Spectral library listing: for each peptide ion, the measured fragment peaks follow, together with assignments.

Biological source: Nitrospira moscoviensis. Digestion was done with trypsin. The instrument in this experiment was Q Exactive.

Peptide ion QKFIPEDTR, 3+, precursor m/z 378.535
86.097: 100 "imm L/I"
129.102: 94
84.081: 84 "imm K-17"
276.165: 47 "y2"
175.118: 42 "y1"
147.112: 29
120.080: 26 "b2-18^2"
85.101: 24
84.045: 20 "imm E-18"
130.086: 20
102.055: 18 "imm E"
127.086: 17
107.049: 16
136.075: 16
201.123: 16
143.117: 15
509.276: 14
110.071: 14
520.233: 13 "y4"
210.025: 12
204.133: 11
601.362: 11
391.190: 11 "y3"
254.632: 11
157.133: 11
112.087: 10 "imm R-17"
502.289: 10
473.761: 10
355.804: 10
236.157: 9
115.086: 9
373.254: 9
404.231: 9
254.888: 8
387.270: 8
157.097: 8
617.284: 8 "y5"
240.133: 8 "b2-17"
101.071: 8 "a1"
278.184: 8
158.092: 8 "y1-17"
155.081: 8
299.170: 7 "b5-17^2"
555.356: 7
123.080: 7
209.069: 7
319.144: 7
185.130: 7
328.128: 7
228.133: 7
153.602: 7
308.806: 7
301.059: 6
328.700: 6
218.149: 6
104.053: 6
485.270: 6
88.039: 6 "imm D"
117.091: 6
387.200: 6 "b3-17"
91.054: 6
253.880: 6
157.060: 6
374.238: 6
Assignment confidence: secure

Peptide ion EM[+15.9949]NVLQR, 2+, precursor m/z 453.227
86.097: 100 "imm L/I"
175.118: 68 "y1"
129.102: 50
416.259: 50 "y3"
70.066: 40
84.081: 39
195.076: 39
72.081: 35 "imm V"
259.073: 35 "b2-18"
629.367: 33 "y5"
303.175: 32 "y2"
147.112: 28
72.343: 27
173.128: 27
84.045: 26 "imm E-18"
167.080: 24
110.071: 24
594.259: 23
373.114: 22 "b3-18"
101.071: 16 "imm Q"
196.059: 15
120.081: 15
186.122: 14
112.086: 14 "imm R-17"
102.055: 13 "a1"
130.086: 13
74.060: 13
253.141: 12
507.230: 12
286.150: 12 "y2-17"
417.257: 11
87.055: 11 "imm N"
173.091: 10
72.338: 10
201.123: 10
155.080: 10
136.075: 10
444.179: 10
129.066: 9
472.187: 9 "b4-18"
707.339: 9
326.205: 9
213.085: 9 "b2-64"
115.086: 8
88.040: 8
399.234: 8 "y3-17"
515.328: 8 "y4"
331.214: 7
92.909: 7
404.646: 7
153.585: 7
183.075: 7
304.479: 7
209.051: 7
618.313: 7
733.568: 6
301.040: 6
357.247: 6
557.244: 6
99.801: 6
346.386: 6
162.454: 6
138.110: 6
306.157: 6
Assignment confidence: secure

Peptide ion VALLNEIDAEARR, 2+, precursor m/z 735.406
175.118: 100 "y1"
136.075: 82
284.196: 69 "b3"
171.112: 62 "b2"
602.330: 54 "y5"
239.175: 42
186.087: 42
1056.472: 34
223.106: 34
1073.506: 33
120.080: 29
537.266: 26 "y9^2"
129.102: 25
301.670: 25
112.087: 25 "imm R-17"
446.231: 23
593.810: 23 "y10^2"
110.071: 22
402.254: 22 "y3"
372.257: 20
585.294: 19 "y10-17^2"
650.340: 19
112.076: 19
813.412: 19 "y7-17"
700.331: 18 "y6-17"
288.201: 17
717.364: 17 "y6"
242.185: 17
357.172: 17 "internal LNE"
1484.182: 17
265.117: 16
157.133: 15
806.872: 15
726.390: 15
585.818: 14
362.637: 14
222.530: 14
159.076: 14
554.437: 13
285.156: 13
215.139: 13
301.045: 13
153.584: 13
428.227: 13
Assignment confidence: secure

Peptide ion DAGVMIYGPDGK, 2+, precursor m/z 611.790
244.091: 100 "b3"
473.233: 52 "y5"
356.068: 51
187.070: 50 "b2"
636.296: 49 "y6"
355.068: 46
159.076: 41 "a2"
880.417: 30 "y8"
129.102: 28 "y1-18"
357.066: 27
416.212: 27 "y4"
239.093: 26
315.164: 25 "a4"
343.160: 23 "b4"
204.133: 21 "y2"
299.060: 20
749.378: 20 "y7"
86.096: 19 "imm L/I"
285.008: 16
167.055: 13
104.053: 12 "imm M"
217.136: 12 "internal MI-28"
91.058: 11
455.221: 11 "y5-18"
286.008: 10
398.200: 9 "y4-18"
433.168: 9 "internal YGPD"
270.107: 9 "internal GPD"
419.991: 8
618.284: 7 "y6-18"
199.070: 7
633.300: 7
213.086: 7 "internal PD"
245.131: 5 "internal MI"
221.084: 5
1036.486: 5
147.112: 5 "y1"
374.078: 5
186.123: 5 "y2-18"
287.006: 5
297.154: 5
241.091: 5
301.058: 4
416.034: 4
228.133: 4 "internal AGV"
136.075: 4 "imm Y"
155.080: 4 "internal GP"
977.413: 4
358.702: 4
418.993: 4
216.097: 4 "a3"
276.165: 4
446.203: 4
225.042: 3
149.044: 3
380.188: 3
415.033: 3
173.092: 3
373.078: 3
876.384: 3
231.116: 3 "internal VM"
358.203: 3
288.139: 3 "internal GVM"
141.065: 3
Assignment confidence: secure